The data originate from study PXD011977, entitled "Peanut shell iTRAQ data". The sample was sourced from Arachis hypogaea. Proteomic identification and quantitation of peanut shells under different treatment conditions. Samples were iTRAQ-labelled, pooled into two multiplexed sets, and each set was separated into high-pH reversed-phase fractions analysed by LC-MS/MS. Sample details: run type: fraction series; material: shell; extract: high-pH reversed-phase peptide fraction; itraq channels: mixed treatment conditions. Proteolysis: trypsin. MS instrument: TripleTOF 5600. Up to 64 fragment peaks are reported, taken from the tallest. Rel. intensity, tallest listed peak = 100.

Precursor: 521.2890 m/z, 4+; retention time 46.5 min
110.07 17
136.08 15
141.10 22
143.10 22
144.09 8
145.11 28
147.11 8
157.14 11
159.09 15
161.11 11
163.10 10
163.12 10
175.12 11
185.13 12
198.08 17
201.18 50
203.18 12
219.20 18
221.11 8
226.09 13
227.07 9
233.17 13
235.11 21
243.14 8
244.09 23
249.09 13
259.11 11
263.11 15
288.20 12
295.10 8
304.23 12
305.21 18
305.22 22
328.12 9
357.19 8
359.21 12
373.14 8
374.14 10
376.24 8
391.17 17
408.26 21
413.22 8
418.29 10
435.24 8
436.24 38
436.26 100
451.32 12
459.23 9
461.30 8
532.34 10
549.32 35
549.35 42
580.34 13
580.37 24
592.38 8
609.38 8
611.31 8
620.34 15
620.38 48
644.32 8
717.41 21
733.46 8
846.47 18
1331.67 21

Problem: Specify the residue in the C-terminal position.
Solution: Glutamate, symbol E.

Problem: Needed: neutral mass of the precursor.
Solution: 2081.127 Da; that is (m/z − 1.00728) times 4.

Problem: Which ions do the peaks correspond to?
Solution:
imm(H)	110.07
cleaved tag	305.21
y3++	359.21
a1	408.26
b1	436.26
y2	580.37
a3	592.38
y7++	611.31
b3	620.38
y3	717.41
b4	733.46
y4	846.47
y8-H2O	1331.67

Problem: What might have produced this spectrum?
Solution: [iTRAQ8plex]-MIALQDFIEHK[iTRAQ8plex]E
Probability correct: 99%

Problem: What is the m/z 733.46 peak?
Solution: m/z 733.46 is due to b4, that is, the first 4 residues (MIAL), charge 1+.